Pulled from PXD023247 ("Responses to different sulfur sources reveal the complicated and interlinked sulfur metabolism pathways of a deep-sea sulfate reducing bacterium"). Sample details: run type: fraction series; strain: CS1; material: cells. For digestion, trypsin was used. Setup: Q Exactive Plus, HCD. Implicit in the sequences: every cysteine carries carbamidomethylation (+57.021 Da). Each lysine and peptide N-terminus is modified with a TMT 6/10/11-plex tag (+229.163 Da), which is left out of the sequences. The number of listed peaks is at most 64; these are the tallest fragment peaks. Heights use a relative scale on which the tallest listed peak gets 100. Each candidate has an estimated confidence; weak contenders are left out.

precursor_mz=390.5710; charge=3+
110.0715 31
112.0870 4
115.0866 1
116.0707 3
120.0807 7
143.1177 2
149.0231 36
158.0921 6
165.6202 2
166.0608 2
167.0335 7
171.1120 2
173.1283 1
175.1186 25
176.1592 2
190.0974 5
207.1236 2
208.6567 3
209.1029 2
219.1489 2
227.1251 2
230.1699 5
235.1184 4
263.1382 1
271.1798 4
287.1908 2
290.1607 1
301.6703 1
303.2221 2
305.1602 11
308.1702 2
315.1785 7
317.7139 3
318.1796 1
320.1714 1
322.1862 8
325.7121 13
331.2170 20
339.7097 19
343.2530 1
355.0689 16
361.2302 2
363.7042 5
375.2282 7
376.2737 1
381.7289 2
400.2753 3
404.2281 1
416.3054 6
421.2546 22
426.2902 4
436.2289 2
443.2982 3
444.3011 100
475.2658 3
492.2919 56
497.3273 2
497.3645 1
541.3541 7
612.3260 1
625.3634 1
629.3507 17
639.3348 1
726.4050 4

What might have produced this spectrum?
1) TLPHAVFR, almost certain, 99%

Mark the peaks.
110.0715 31 immonium H
112.0870 4 immonium R-NH3
115.0866 1 ?
116.0707 3 ?
120.0807 7 immonium F
143.1177 2 internal AV-CO
149.0231 36 ?
158.0921 6 y1-NH3
165.6202 2 ?
166.0608 2 ?
167.0335 7 ?
171.1120 2 internal AV
173.1283 1 ?
175.1186 25 y1
176.1592 2 ?
190.0974 5 ?
207.1236 2 internal PH-CO
208.6567 3 ?
209.1029 2 internal HA
219.1489 2 ?
227.1251 2 ?
230.1699 5 intact tag
235.1184 4 internal PH
263.1382 1 ?
271.1798 4 ?
287.1908 2 ?
290.1607 1 ?
301.6703 1 ?
303.2221 2 a1
305.1602 11 y2-NH3
308.1702 2 internal HAV
315.1785 7 y5(2+)
317.7139 3 ?
318.1796 1 internal AVF
320.1714 1 ?
322.1862 8 y2
325.7121 13 ?
331.2170 20 b1
339.7097 19 b4(2+)
343.2530 1 ?
355.0689 16 ?
361.2302 2 ?
363.7042 5 y6(2+)
375.2282 7 b5(2+)
376.2737 1 ?
381.7289 2 ?
400.2753 3 ?
404.2281 1 y3-NH3
416.3054 6 a2
421.2546 22 y3
426.2902 4 b2-H2O
436.2289 2 ?
443.2982 3 ?
444.3011 100 b2
475.2658 3 y4-NH3
492.2919 56 y4
497.3273 2 ?
497.3645 1 ?
541.3541 7 b3
612.3260 1 y5-NH3
625.3634 1 ?
629.3507 17 y5
639.3348 1 ?
726.4050 4 y6

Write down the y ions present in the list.
y1, y2, y3, y4, y5 and y6.

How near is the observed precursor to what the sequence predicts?
Error in ppm: -0.7 (calculated m/z 390.5713).

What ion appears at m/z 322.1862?
m/z 322.1862 is y2: the last 2 residues (FR), charge 1+.